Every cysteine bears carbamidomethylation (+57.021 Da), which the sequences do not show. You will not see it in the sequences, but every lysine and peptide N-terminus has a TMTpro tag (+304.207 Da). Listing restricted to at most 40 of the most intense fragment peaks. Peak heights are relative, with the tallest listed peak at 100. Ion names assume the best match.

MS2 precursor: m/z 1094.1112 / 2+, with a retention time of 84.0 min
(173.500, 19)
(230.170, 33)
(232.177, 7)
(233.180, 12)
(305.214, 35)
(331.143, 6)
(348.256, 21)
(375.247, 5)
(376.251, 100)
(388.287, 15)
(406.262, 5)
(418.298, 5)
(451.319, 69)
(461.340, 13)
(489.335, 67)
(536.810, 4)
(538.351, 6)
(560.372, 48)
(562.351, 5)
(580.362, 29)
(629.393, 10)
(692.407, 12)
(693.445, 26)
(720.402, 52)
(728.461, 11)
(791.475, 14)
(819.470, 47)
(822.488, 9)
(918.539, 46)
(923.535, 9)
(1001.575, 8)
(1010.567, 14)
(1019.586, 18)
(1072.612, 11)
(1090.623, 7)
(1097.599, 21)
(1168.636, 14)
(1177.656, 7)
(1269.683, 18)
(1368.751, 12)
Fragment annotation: 451.319 (y1 +K), 580.362 (y2 +E), 693.445 (y3 +L), 822.488 (y4 +E), 923.535 (y5 +T), 1010.567 (y6 +S), 1097.599 (y7 +S), 1168.636 (y8 +A), 1269.683 (y9 +T), 1368.751 (y10 +V), 376.251 (b1 +A), 489.335 (b2 +I), 560.372 (b3 +A), 720.402 (b4 +C), 819.470 (b5 +V), 918.539 (b6 +V), 1019.586 (b7 +T), 1090.623 (b8 +A), 1177.656 (b9 +S), 562.351 (y2-H2O), 1001.575 (b7-H2O), 1072.612 (b8-H2O), 348.256 (a1), 461.340 (a2), 692.407 (a4), 791.475 (a5), 331.143 (int ACV), 305.214 (intact tag)
Best hit: AIACVVTASSTELEK - 0.99
PTMs: only the fixed ones; Monoisotopic mass: 2186.2114 Da; Precursor mass error: -1.6 ppm; Bonds covered: 14 of 14; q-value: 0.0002; Protein's organism: Rattus norvegicus; Precursor neutral mass: 2186.208 Da; Stretches of unproven order: none

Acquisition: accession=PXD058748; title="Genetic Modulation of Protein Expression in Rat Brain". Origin (species): Rattus norvegicus. Conditions of this sample: material: whole brain. The proteins underwent trypsin digestion. Run on Orbitrap Fusion, fragmented with HCD.